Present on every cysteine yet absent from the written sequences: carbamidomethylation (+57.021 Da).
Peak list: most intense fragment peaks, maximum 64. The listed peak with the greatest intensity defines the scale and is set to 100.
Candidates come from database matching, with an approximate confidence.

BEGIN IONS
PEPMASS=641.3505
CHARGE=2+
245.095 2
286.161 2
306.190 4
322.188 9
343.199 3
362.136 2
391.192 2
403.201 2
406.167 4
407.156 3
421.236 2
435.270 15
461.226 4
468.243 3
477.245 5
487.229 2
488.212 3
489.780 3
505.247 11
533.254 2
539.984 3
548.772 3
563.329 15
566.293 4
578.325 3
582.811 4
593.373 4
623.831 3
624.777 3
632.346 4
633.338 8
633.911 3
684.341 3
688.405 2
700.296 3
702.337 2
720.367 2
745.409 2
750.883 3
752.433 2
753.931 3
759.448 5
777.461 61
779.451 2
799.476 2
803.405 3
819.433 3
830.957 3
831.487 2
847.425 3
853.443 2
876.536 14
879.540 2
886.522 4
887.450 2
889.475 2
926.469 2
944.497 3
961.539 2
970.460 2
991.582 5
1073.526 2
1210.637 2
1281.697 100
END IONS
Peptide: AGYNVK[hydroxyisobutyryl]QLFR
Confidence: 90%
Calculated monoisotopic mass: 1280.6877 Da
Mass error: -1.0 ppm
Share of listed intensity explained: 65%
Cleavages seen: 6 of 9
Protein: Ras-related protein Rab-6A (Rab6a, P35279)
Residues: 159-168
Neutral mass: 1280.686 Da
Ions assigned: 322.188 -> y2; 435.270 -> y3; 563.329 -> y4; 777.461 -> y5; 876.536 -> y6; 1210.637 -> y9; 406.167 -> b4; 505.247 -> b5; 847.425 -> b7; 487.229 -> b5-H2O; 488.212 -> b5-NH3; 702.337 -> b6-NH3; 477.245 -> a5; 819.433 -> a7; 632.346 -> parent-H2O++; 1281.697 -> parent

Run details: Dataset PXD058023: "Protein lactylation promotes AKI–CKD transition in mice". This sample is of Mus musculus origin. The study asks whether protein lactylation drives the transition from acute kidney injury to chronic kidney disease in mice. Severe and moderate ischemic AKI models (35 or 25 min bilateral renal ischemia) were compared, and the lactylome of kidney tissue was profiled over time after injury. Sample details: material: kidney. The digesting enzyme was trypsin. Measurements were performed with timsTOF Pro as the instrument. Processing: isotope clusters collapsed and converted to charge 1; other peaks left as measured.